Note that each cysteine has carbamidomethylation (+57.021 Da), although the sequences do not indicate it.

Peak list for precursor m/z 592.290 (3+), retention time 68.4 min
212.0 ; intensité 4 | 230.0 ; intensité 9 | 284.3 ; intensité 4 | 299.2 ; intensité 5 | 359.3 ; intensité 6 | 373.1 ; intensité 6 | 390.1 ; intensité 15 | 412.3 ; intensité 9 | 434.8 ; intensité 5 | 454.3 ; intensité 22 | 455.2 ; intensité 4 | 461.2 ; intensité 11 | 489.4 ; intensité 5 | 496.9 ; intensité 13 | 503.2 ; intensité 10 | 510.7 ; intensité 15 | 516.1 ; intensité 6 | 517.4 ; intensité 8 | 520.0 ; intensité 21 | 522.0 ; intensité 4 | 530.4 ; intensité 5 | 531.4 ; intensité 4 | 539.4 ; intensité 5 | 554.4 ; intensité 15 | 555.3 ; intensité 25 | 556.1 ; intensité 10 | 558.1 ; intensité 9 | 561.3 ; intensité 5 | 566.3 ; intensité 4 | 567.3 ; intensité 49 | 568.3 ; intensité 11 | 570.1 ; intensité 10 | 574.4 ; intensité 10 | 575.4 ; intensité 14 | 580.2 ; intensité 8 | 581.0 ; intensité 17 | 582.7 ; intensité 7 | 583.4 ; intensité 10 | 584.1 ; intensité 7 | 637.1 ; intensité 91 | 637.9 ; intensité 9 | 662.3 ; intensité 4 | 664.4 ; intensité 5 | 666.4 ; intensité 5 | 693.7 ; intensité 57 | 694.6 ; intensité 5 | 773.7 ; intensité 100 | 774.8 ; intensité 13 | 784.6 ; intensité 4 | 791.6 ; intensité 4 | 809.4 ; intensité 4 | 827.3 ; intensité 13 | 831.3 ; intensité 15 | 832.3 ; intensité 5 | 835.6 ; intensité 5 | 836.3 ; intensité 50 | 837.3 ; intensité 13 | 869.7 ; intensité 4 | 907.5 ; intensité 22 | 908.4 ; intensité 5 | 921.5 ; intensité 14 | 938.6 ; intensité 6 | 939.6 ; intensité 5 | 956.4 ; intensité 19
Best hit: NDCLYAGISTLPSHAR (prob. 99%)
Modified residues: only the fixed ones | Calculated monoisotopic mass: 1773.8468 Da | Bonds covered: 8 of 15 | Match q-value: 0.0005 | Organism: Thermaerobacillus caldiproteolyticus | Precursor neutral mass: 1773.848 Da
Matched peaks: {"567.3": "y5", "434.8": "y8 2+", "520.0": "y10 2+", "555.3": "y11 2+", "637.1": "y12 2+", "693.7": "y13 2+", "773.7": "y14 2+", "831.3": "y15 2+", "554.4": "y15 3+", "230.0": "b2", "390.1": "b3", "503.2": "b4", "666.4": "b5", "907.5": "b8", "454.3": "b8 2+", "212.0": "b2-H2O", "373.1": "b3-NH3", "568.3": "y5 iso1", "908.4": "b8 iso1"}

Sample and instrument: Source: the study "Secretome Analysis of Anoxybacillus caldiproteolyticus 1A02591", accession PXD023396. Sample organism: Thermaerobacillus caldiproteolyticus. Proteins were cut into peptides with trypsin. Fragment spectra were generated by CID and measured on LTQ Orbitrap Elite. MS2 resolution: low (0.5 m/z tolerance).